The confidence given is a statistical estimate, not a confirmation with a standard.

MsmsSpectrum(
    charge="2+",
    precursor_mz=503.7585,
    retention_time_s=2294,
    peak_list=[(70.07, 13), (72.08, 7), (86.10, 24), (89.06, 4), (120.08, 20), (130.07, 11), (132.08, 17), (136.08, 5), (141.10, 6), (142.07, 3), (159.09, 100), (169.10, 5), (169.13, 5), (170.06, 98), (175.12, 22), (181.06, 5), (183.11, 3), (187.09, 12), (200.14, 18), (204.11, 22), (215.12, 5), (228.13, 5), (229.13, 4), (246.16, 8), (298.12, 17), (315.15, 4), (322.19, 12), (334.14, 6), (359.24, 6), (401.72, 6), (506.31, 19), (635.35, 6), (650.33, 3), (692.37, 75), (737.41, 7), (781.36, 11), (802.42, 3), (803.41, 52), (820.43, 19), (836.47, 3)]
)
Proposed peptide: WQGEFLAR (prob. 0.99)
Modified residues: none; Error: -0.8 ppm; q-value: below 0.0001; From protein: Carboxy-cis,cis-muconate cyclase (FUG_LOCUS188002, A0A4U9F4J2); Position in protein: 355-362; Taxon: Gibberella zeae; Observed mass: 1005.502 Da; Residues the ladder does not order: none
What each peak is: 175.12 -> y1; 246.16 -> y2; 359.24 -> y3; 506.31 -> y4; 635.35 -> y5; 692.37 -> y6; 820.43 -> y7; 315.15 -> b2; 229.13 -> y2-NH3; 802.42 -> y7-H2O; 803.41 -> y7-NH3; 401.72 -> y7-H2O++; 298.12 -> b2-NH3; 334.14 -> GEF internal; 86.10 -> imm L/I; 120.08 -> imm F; 159.09 -> imm W

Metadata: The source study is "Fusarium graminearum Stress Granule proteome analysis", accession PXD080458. In terms of species, the sample is from Fusarium graminearum. Conditions of this sample: extract: stress granule-enriched fraction. The proteins underwent trypsin digestion. Mass spectrometer used: Q Exactive.